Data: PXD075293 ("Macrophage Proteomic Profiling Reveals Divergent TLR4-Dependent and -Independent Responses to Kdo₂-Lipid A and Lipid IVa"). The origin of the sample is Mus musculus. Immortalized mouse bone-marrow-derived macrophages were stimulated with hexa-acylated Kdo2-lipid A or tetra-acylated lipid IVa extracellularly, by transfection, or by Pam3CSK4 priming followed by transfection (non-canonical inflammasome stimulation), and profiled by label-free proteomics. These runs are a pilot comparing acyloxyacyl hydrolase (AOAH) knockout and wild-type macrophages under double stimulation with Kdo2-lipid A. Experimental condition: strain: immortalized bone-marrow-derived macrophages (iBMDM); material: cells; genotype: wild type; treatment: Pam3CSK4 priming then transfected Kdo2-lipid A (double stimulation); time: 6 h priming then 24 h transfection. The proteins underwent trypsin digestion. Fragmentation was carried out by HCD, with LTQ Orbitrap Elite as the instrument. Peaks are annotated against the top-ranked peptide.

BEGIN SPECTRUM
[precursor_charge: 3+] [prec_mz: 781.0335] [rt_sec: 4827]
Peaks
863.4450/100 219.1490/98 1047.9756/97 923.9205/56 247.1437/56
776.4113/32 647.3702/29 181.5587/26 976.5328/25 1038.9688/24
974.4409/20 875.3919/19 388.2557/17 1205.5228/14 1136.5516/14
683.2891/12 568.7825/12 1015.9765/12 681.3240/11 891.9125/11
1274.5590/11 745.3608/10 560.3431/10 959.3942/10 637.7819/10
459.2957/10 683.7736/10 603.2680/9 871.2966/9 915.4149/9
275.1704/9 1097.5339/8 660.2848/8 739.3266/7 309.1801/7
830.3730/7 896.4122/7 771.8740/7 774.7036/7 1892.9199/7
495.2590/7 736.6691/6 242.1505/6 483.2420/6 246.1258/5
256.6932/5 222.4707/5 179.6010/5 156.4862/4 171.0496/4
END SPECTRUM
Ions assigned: y2+ +QK 275.1704, y3+ +L 388.2557, y4+ +A 459.2957, y5+ +T 560.3431, y6+ +S 647.3702, y7+ +E 776.4113, y8+ +S 863.4450, y9+ +L 976.5328, y10+ +C(+57.02) 1136.5516, y10++ 568.7825, y15++ 875.3919, y16++ +P 923.9205, y17++ +T 974.4409, y18++ +F 1047.9756, b2+ +FV 247.1437, b4+ +FT 495.2590, b10+ 1205.5228, b10++ 603.2680, b11++ +C(+57.02) 683.2891, y16-CH4SO++ 891.9125, y16-NH3++ 915.4149, y18-CH4SO++ 1015.9765, y18-H2O++ 1038.9688, a2+ 219.1490, internal LQ 242.1505
Call: FVFTPHM(+15.99)EAEC(+57.02)LSESTALQK
How sure: near certain, 99%
Error: +0.9 ppm; Explained intensity: 78%; Bond coverage: 13 of 19; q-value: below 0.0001; Organism: Mus musculus; Order not shown by the fragments: F1-V2, H6-E10, Q19-K20